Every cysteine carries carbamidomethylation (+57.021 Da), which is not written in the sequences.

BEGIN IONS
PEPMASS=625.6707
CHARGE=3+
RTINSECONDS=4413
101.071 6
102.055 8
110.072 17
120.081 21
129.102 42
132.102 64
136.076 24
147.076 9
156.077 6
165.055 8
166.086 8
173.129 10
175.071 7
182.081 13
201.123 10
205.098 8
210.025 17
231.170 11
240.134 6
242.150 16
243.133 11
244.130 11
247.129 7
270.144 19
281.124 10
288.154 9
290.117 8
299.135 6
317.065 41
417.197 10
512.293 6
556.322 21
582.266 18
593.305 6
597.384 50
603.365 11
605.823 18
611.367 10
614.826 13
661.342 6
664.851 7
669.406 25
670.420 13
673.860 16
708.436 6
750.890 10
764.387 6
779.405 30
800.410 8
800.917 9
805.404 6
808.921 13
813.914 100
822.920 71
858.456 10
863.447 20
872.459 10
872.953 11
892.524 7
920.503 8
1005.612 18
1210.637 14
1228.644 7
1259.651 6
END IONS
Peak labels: b16-H2O++ = 813.914, b16++ = 822.920, y1 = 132.102, b15++ = 779.405, b17-H2O++ = 863.447, b3-H2O = 270.144, Imm-H = 110.072, b12++ = 673.860, y2 = 231.170, int GSV = 244.130, int LE = 243.133, b4 = 417.197, int SL-CO = 173.129, b14++ = 750.890, int SL = 201.123, b17++ = 872.459, y9 = 858.456, b3 = 288.154, a2 = 147.076, Imm-E = 102.055, b8 = 920.503, b2 = 175.071, b12-H2O++ = 664.851, b7 = 764.387, int SPGG = 299.135
Potential peptides:
  SSLEPLHRPIESPGGSVL [99%]
Mods: none
Formula: C82H135N23O27
Calculated mass: 1873.9898 Da
Precursor mass error: +0.3 ppm
Share of listed intensity explained: 47%
Bond coverage: 11 of 17
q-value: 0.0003
Source protein: E3 ubiquitin-protein ligase HUWE1 (HUWE1, Q7Z6Z7)
Protein positions: 853-870
Observed mass: 1873.990 Da
Order taken from the database: P5-H7, I10-S12, P13-G14

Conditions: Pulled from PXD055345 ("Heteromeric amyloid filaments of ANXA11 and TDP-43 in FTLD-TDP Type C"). Sample from Homo sapiens. Recorded for this sample: material: prefrontal cortex, sarkosyl-insoluble filament extract; clinical group: FTLD-TDP type C; extract: sarkosyl-insoluble, chymotrypsin digest; fraction: 3. The protease here was chymotrypsin. Which instrument and fragmentation? Q Exactive Plus and HCD.